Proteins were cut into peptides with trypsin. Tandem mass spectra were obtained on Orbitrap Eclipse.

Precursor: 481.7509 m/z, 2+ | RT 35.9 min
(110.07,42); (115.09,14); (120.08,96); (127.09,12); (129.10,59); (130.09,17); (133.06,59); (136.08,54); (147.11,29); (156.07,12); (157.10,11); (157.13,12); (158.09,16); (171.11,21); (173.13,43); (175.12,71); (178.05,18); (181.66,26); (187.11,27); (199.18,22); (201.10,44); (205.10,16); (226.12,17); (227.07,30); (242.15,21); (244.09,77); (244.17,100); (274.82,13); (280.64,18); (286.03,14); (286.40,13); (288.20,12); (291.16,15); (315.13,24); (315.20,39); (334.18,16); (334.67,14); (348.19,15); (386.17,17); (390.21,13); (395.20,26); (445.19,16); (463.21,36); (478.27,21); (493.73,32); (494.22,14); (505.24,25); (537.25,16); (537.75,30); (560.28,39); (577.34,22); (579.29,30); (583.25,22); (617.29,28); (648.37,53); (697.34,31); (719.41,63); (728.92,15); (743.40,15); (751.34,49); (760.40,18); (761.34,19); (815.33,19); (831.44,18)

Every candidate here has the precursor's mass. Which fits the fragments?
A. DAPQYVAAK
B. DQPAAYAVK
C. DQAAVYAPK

DQAAVYAPK, listed as C. How many b and y ions match? 1 for A, 3 for B and 10 for C.

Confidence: high, 99%
Assigned peaks:
  244.17 y2
  244.09 b2
  719.41 y7
  129.10 y1-H2O
  136.08 immonium Y
  648.37 y6
  315.20 y3
  227.07 b2-NH3
  147.11 y1
  315.13 b3
  577.34 y5
  242.15 internal AAV
  478.27 y4
  386.17 b4
  130.09 y1-NH3